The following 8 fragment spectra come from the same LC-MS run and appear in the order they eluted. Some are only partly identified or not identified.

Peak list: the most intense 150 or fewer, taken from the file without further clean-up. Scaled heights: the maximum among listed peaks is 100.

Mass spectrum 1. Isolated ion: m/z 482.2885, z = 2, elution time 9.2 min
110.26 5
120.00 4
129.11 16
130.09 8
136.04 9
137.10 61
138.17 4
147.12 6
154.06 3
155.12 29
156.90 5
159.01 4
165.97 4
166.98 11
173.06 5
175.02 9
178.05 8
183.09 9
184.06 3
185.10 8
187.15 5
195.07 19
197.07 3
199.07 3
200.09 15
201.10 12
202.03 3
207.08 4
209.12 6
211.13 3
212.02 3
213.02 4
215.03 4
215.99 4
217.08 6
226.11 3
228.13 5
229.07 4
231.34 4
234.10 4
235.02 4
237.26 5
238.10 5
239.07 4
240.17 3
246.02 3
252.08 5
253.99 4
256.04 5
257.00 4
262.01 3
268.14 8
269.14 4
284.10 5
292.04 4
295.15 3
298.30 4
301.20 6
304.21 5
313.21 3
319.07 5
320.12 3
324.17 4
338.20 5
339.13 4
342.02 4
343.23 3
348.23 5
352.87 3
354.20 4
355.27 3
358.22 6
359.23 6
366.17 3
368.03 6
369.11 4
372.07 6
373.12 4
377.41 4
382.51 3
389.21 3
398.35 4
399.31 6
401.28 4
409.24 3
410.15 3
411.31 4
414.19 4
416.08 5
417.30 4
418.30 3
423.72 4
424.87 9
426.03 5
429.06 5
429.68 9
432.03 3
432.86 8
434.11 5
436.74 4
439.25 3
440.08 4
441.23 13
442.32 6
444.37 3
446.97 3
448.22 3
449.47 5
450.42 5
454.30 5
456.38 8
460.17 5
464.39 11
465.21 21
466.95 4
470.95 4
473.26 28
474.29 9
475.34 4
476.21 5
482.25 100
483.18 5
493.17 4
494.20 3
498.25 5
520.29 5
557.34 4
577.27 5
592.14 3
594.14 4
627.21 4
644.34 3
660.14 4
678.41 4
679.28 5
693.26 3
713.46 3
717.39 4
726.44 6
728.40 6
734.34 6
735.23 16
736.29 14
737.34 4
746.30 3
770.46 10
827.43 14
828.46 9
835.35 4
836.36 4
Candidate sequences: {"K[+8.0142]TVEETIK[+8.0142]": "80%"}
Neutral mass: 962.562 Da
Explained peaks:
137.10	y1-H2O
155.12	y1
473.26	precursor-H2O^2
827.43	y7
828.46	y7 M+1
268.14	y2
726.44	y6
498.25	y4
679.28	b6-NH3
319.07	b3-H2O
577.27	b5-H2O
238.10	b2
448.22	b4-H2O

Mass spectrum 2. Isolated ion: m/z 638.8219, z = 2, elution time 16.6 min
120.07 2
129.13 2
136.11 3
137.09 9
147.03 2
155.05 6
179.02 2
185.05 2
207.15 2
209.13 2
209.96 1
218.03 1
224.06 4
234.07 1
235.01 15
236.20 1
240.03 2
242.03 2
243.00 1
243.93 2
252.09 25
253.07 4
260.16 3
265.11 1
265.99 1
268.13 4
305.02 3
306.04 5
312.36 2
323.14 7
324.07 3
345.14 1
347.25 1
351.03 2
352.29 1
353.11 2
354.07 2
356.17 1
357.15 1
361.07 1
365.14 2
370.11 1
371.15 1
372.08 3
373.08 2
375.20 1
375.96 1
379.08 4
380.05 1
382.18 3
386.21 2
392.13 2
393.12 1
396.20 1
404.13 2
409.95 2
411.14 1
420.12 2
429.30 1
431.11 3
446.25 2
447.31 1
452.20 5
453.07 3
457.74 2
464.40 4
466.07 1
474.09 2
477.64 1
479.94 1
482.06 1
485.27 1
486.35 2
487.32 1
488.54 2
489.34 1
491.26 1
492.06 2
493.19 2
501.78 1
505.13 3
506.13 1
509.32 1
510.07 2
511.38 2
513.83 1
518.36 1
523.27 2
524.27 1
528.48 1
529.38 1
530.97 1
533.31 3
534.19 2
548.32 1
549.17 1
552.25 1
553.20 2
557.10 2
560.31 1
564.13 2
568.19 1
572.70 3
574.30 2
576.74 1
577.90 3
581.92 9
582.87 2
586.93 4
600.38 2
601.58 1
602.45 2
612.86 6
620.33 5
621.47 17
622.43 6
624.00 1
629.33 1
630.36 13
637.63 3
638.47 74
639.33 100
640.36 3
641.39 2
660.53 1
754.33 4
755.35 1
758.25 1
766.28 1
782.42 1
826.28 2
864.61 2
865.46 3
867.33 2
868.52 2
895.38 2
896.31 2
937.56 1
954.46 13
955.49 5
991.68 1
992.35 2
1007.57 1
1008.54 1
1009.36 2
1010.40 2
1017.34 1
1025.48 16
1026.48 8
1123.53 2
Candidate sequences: {"NHASINEENLK[+8.0142]": "99%"}
Neutral mass: 1275.629 Da
Explained peaks:
252.09	b2
1025.48	y9
235.01	b2-NH3
954.46	y8
581.92	y10^2
137.09	y1-H2O
1026.48	y9 M+1
323.14	b3
155.05	y1
620.33	b6-NH3
955.49	y8 M+1
306.04	b3-NH3
224.06	a2
754.33	y6
268.13	y2
305.02	b3-H2O
382.18	y3
867.33	y7
895.38	b8
392.13	b4-H2O
992.35	b9-NH3
523.27	b5
1009.36	b9
511.38	y4
755.35	y6 M+1
1007.57	y9-H2O
766.28	b7
234.07	b2-H2O

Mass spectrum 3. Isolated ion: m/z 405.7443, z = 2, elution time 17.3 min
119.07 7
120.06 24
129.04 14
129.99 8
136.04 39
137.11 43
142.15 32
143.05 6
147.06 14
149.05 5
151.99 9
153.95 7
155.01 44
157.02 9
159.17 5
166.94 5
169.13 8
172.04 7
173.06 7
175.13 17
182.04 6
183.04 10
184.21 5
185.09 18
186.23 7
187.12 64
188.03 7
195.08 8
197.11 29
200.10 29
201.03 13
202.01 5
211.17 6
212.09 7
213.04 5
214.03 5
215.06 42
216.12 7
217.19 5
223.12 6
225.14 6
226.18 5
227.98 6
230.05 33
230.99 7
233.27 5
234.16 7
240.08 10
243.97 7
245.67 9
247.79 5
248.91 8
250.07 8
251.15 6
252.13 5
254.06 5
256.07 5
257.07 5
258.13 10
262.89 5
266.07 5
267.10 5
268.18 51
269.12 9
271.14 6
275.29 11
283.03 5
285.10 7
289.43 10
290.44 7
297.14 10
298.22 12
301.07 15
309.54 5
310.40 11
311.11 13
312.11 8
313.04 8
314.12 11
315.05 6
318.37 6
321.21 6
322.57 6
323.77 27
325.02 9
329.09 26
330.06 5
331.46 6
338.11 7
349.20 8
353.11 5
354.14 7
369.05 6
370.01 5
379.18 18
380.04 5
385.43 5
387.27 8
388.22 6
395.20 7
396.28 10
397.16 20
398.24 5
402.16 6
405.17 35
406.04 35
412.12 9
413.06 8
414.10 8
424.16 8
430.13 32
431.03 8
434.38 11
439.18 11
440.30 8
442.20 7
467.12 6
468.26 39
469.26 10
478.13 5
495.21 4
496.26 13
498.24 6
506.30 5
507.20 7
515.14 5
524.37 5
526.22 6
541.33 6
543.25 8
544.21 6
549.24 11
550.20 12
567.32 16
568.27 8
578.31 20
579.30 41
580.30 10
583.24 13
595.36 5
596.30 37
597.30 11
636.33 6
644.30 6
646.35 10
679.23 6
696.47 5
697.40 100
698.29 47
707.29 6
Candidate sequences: {"ITQAEIK[+8.0142]": "99%"}
Neutral mass: 809.474 Da
Explained peaks:
697.40	y6
187.12	a2
268.18	y2
698.29	y6 M+1
155.01	y1
137.11	y1-H2O
215.06	b2
468.26	y4
596.30	y5
197.11	b2-H2O
578.31	y5-H2O
379.18	y3-H2O
597.30	y5 M+1
469.26	y4 M+1
349.20	y6^2
543.25	b5
414.10	b4
526.22	b5-NH3
380.04	y3-H2O M+1

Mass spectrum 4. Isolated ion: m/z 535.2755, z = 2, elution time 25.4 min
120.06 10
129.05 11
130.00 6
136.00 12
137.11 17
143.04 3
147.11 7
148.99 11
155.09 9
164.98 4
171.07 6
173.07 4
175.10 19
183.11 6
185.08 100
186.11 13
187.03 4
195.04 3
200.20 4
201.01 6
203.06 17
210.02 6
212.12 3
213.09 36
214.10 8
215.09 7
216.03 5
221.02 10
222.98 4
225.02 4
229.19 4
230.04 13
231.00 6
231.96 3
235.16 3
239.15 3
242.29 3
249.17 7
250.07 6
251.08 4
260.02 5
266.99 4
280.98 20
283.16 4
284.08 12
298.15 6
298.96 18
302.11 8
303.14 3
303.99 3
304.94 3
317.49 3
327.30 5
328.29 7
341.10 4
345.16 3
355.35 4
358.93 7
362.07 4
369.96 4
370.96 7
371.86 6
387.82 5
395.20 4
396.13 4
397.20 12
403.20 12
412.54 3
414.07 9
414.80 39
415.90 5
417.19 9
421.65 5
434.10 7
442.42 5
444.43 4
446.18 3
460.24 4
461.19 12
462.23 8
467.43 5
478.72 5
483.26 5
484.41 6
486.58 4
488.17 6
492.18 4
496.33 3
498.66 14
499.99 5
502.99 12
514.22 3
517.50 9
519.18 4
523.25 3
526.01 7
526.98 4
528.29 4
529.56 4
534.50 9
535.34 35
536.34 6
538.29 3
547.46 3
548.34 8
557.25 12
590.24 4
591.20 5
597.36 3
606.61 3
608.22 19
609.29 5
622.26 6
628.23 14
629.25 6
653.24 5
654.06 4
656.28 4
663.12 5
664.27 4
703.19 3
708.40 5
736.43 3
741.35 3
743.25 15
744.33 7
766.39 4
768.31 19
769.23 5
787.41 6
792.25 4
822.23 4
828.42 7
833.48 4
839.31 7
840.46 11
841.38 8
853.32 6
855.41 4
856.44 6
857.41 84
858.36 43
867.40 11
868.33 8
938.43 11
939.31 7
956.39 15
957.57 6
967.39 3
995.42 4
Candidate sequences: {"LVNDAC[+57.0215]IEK[+8.0142]": "99%"}
Neutral mass: 1068.536 Da
Explained peaks:
185.08	a2
857.41	y7
858.36	y7 M+1
213.09	b2
768.31	b7-H2O
137.11	y1-H2O
743.25	y6
956.39	y8
628.23	y5
397.20	y3
557.25	y4
284.08	y2
938.43	y8-H2O
155.09	y1
744.33	y6 M+1
839.31	y7-H2O
629.25	y5 M+1
957.57	y8 M+1

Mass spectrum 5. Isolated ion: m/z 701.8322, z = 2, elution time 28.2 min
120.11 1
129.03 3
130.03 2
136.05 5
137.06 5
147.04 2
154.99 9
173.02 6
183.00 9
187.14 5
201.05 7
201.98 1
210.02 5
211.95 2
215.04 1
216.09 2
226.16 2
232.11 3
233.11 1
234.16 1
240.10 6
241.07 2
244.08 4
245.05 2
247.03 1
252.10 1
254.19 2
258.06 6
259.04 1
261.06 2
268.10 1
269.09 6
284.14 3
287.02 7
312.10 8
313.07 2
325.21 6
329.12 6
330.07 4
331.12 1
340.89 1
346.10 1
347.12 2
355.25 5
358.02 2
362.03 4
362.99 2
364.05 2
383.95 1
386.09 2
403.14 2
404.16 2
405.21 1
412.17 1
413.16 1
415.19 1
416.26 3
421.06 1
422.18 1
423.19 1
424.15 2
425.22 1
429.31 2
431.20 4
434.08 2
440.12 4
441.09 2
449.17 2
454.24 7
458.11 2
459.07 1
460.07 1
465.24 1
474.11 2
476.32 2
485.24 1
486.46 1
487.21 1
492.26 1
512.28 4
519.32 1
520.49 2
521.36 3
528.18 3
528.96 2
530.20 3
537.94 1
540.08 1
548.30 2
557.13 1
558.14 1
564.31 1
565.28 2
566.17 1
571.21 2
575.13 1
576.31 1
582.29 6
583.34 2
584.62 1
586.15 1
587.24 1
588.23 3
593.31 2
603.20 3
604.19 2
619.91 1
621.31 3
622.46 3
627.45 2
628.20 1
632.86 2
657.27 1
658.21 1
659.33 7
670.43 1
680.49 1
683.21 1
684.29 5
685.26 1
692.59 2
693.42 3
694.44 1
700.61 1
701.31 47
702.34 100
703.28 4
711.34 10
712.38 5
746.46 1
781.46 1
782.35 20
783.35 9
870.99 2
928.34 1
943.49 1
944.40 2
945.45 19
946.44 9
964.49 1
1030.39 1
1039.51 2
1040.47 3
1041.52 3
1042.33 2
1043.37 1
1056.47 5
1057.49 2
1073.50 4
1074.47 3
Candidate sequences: {"EAEQYAEQEGIK[+8.0142]": "99%"}
Neutral mass: 1401.650 Da
Explained peaks:
782.35	y7
945.45	y8
711.34	y6
154.99	y1
946.44	y8 M+1
183.00	b2-H2O
783.35	y7 M+1
312.10	b3-H2O
201.05	b2
454.24	y4
325.21	y3
173.02	a2
582.29	y5
137.06	y1-H2O
136.05	imm Y
712.38	y6 M+1
1056.47	y9-NH3
440.12	b4-H2O
330.07	b3
1073.50	y9
1074.47	y9 M+1
603.20	b5-H2O
621.31	b5
565.28	y5-NH3
1057.49	y9-NH3 M+1
583.34	y5 M+1
458.11	b4
564.31	y5-H2O
268.10	y2

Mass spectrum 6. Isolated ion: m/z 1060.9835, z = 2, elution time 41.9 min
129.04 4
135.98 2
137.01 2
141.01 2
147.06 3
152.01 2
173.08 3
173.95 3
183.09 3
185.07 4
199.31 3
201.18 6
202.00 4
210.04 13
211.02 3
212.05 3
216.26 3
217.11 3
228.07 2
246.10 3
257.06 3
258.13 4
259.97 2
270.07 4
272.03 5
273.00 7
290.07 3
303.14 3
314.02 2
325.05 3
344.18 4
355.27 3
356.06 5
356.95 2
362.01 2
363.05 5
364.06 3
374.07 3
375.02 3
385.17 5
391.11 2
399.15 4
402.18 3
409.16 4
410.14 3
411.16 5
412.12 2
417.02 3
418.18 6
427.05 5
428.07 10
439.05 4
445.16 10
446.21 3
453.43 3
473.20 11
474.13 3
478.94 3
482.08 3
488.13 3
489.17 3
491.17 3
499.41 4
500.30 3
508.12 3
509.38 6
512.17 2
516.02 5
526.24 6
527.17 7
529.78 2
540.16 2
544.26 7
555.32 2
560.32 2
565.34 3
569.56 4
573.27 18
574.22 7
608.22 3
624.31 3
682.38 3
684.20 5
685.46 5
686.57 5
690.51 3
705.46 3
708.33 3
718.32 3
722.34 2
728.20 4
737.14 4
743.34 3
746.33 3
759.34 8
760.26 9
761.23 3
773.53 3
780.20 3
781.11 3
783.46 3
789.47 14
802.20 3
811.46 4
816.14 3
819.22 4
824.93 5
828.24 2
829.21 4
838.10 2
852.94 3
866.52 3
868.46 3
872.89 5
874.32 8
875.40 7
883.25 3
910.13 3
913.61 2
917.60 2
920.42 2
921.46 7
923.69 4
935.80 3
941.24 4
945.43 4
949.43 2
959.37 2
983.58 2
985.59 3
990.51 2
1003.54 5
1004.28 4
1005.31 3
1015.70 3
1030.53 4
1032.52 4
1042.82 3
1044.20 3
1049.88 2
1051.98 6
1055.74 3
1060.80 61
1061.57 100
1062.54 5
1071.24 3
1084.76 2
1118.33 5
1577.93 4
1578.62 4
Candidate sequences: {"VTSNAAPTNFDEN[+0.9840]GEPLSEK": "95%"}
Neutral mass: 2119.952 Da
Explained peaks:
573.27	y5
789.47	y14^2
473.20	b5
445.16	a5
874.32	y8
759.34	y7
544.26	b6
527.17	b6-NH3
574.22	y5 M+1
526.24	b6-H2O
1051.98	precursor-H2O^2
201.18	b2
385.17	b4-NH3
258.13	y2-H2O
270.07	b3-H2O
129.04	y1-H2O
402.18	b4
183.09	b2-H2O
147.06	y1
624.31	b7-NH3
173.08	a2
474.13	b5 M+1
555.32	y5-H2O

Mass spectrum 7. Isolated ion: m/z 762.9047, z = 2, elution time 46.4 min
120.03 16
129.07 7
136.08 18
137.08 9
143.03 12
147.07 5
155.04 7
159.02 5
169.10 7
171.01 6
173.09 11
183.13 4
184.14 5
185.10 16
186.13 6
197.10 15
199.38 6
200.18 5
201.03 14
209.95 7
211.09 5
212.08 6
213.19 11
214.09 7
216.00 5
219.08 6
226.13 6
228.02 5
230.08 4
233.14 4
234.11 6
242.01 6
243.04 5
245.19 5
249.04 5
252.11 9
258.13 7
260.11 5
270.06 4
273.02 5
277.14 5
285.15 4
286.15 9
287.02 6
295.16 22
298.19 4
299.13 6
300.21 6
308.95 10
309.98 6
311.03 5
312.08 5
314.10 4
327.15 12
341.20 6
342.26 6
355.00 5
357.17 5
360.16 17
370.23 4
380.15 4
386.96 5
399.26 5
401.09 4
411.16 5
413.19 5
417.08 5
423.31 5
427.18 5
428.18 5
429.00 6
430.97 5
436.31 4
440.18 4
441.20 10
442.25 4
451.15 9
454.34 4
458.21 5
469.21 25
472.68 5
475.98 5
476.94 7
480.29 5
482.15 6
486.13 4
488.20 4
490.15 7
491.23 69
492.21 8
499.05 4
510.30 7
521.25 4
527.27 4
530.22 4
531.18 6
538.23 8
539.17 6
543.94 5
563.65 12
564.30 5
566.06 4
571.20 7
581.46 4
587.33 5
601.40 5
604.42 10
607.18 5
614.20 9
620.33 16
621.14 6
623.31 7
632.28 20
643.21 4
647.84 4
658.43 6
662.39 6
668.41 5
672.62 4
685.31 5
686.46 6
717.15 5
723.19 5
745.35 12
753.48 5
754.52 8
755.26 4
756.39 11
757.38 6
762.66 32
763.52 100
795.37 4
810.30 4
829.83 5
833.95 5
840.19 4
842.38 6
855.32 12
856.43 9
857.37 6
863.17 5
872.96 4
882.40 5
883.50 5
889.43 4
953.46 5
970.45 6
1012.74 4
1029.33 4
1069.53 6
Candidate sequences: {"VLVENDVAFPANAR[+10.0083]": "90%"}
Neutral mass: 1523.795 Da
Explained peaks:
120.03	imm F
185.10	y1 or a2
855.32	y8
213.19	b2
756.39	y7
441.20	y4 or b4
538.23	y5 or b5-NH3
970.45	y9
757.38	y7 M+1
685.31	y6
953.46	y9-NH3
527.27	a5
521.25	y5-NH3
370.23	y3

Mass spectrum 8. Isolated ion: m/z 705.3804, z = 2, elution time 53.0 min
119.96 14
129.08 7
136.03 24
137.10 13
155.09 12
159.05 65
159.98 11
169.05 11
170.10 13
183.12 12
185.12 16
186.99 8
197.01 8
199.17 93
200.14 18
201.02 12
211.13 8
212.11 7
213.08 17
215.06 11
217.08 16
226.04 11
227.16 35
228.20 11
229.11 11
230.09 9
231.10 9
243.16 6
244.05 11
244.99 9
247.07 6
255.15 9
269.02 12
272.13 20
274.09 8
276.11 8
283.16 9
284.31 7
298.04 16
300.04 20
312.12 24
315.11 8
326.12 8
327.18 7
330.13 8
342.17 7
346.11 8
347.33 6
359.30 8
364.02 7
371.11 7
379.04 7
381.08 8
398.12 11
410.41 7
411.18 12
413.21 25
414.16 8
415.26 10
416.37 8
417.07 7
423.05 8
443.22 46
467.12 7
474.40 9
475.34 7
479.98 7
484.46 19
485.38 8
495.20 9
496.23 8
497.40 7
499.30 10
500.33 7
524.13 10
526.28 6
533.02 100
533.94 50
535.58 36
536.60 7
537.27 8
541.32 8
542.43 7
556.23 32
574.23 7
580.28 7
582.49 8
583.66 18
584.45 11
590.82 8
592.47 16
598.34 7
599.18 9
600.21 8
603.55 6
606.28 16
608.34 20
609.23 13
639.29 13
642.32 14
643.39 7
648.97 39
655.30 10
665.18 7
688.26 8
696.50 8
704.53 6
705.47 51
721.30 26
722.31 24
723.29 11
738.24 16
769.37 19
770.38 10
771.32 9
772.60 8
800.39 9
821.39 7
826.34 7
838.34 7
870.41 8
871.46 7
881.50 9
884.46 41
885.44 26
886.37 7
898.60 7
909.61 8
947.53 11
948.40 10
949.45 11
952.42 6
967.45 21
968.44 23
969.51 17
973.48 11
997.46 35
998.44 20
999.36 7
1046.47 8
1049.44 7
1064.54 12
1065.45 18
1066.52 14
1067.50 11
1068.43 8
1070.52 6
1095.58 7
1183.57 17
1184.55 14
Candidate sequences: {"IIWLDNVGTENK[+8.0142]": "99%"}
Neutral mass: 1408.746 Da
Explained peaks:
199.17	a2
159.05	imm W
884.46	y8
648.97	y11^2
997.46	y9
227.16	b2
556.23	y5
885.44	y8 M+1
413.21	b3
998.44	y9 M+1
769.37	y7
1183.57	y10
592.47	y10^2
1184.55	y10 M+1
155.09	y1
269.02	y2
398.12	y3
655.30	y6
499.30	y4 or y9^2
770.38	y7 M+1
696.50	precursor-H2O^2
414.16	b3 M+1
526.28	b4

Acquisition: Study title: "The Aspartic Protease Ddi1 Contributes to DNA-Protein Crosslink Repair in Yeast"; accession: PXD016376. The sample was prepared from Saccharomyces cerevisiae. For digestion, trypsin was used. The fragmentation method was HCD, and the measurements were made on Orbitrap Fusion. Fragment tolerance: 0.5 m/z.